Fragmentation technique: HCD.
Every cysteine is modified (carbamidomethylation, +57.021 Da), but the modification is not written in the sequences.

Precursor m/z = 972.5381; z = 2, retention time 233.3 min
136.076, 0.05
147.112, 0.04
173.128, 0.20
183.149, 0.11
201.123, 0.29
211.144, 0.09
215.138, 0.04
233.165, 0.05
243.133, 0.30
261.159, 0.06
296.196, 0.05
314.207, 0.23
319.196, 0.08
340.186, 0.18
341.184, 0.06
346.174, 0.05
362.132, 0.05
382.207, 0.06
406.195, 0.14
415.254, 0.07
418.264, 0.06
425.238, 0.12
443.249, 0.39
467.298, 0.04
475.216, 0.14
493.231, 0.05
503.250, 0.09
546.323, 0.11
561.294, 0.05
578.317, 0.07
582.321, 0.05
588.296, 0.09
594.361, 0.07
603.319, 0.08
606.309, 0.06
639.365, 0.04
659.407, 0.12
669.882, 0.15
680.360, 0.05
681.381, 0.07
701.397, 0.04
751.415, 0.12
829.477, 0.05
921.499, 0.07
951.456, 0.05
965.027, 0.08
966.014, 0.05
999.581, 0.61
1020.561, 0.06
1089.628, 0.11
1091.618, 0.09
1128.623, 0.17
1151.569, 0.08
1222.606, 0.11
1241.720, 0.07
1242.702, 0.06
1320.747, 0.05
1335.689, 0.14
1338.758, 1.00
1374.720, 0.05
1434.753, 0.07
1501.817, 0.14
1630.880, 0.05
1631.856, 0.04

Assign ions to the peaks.
y1+ +K 147.11; y3+ +AT 319.20; y4+ +V 418.26; y6+ +GA 546.32; y7+ +L 659.41; y11+ 999.58; y12+ +E 1128.62; y14+ +PI 1338.76; y14++ 669.88; y15+ +Y 1501.82; y15++ 751.42; b2+ +SI 201.12; b3+ +L 314.21; b4+ +E 443.25; b5+ +Y 606.31; y14-H2O+ 1320.75; b3-H2O+ 296.20; b4-H2O+ 425.24; b5-H2O+ 588.30; a2+ 173.13; a4+ 415.25; a5+ 578.32; PI-CO internal 183.15; PI internal 211.14; LE-CO internal 215.14; LE internal 243.13; PIE internal 340.19; PSGV internal 341.18; LEY internal 406.20; LEYP internal 503.25; immonium Y 136.08

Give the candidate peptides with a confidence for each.
#1 SILEYPIEPSGVLGAVATK 99%

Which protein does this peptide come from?
KH domain-containing RNA-binding protein QKI (QKI, Q96PU8), residues 299 to 317.